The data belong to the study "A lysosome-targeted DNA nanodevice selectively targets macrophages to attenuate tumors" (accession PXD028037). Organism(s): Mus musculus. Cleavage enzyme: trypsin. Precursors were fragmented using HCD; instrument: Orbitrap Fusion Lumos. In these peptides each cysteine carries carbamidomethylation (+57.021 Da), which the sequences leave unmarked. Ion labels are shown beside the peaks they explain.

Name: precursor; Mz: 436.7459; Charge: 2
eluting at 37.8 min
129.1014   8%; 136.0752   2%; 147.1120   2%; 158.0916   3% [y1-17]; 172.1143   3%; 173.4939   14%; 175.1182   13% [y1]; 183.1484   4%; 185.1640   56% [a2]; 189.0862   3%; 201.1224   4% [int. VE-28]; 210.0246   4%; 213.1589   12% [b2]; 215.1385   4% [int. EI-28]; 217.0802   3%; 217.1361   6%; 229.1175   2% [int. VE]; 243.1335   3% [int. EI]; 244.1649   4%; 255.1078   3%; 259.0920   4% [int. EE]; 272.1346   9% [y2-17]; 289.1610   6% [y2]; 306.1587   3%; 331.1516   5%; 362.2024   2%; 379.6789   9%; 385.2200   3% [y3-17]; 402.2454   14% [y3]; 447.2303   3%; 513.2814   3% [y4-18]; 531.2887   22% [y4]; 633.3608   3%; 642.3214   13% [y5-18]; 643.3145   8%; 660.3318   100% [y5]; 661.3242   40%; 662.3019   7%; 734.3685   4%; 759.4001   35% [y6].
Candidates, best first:
  IVEEINR | 98%
Mods: none
Formula: C37H65N11O13
Theoretical neutral mass: 871.4763 Da
Precursor error: +1.0 ppm
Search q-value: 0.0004
Neutral mass: 871.477 Da
Stretches of unproven order: none